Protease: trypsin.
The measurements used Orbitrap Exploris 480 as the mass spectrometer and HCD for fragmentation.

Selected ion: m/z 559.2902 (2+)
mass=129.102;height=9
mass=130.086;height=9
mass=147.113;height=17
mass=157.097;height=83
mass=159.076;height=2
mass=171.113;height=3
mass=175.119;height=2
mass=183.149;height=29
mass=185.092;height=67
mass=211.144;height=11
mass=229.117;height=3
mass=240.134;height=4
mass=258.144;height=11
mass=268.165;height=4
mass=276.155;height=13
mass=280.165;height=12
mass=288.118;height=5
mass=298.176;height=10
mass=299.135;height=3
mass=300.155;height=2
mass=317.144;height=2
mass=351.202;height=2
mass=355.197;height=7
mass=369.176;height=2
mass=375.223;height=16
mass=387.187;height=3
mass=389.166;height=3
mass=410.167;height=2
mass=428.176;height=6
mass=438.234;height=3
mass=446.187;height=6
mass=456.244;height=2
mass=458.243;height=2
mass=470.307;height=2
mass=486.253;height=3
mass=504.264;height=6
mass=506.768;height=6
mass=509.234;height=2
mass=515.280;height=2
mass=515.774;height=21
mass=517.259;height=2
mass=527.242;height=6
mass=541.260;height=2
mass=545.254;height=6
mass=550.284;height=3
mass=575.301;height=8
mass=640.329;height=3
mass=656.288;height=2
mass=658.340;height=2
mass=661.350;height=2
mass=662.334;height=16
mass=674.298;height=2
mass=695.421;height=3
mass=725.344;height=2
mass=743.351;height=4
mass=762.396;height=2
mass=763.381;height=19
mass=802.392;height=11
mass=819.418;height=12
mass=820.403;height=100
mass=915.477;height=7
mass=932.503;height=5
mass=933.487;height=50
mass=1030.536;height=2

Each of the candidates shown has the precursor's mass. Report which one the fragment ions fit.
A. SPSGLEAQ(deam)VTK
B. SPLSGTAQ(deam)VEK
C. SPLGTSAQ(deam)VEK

C. b and y ion matches: 5 for A, 12 for B and 16 for C.

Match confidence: confident, 99%
Labelled peaks:
m/z 820.403: y8
m/z 157.097: a2
m/z 185.092: b2
m/z 933.487: y9
m/z 183.149: int(PL-CO)
m/z 515.774: y10 2+
m/z 763.381: y7
m/z 147.113: y1
m/z 662.334: y6
m/z 375.223: y3
m/z 276.155: y2
m/z 280.165: b3-H2O
m/z 802.392: y8-H2O
m/z 258.144: y2-H2O
m/z 211.144: int(PL)
m/z 298.176: b3
m/z 130.086: y1-NH3
m/z 129.102: y1-H2O
m/z 575.301: y5
m/z 915.477: y9-H2O
m/z 355.197: b4
m/z 504.264: y4
m/z 506.768: y10-H2O 2+
m/z 288.118: int(SAQ(deam))
m/z 268.165: int(PLG)
m/z 743.351: b8
m/z 229.117: int(Q(deam)V)
m/z 550.284: precursor-H2O 2+
m/z 171.113: int(LG)
m/z 486.253: y4-H2O
m/z 438.234: b5-H2O
m/z 389.166: int(TSAQ(deam))
m/z 387.187: int(SAQ(deam)V)
m/z 317.144: int(GTSA)
m/z 725.344: b8-H2O
m/z 1030.536: y10
m/z 458.243: y9-H2O 2+
m/z 300.155: int(AQ(deam)V)
m/z 159.076: int(GT)
m/z 456.244: b5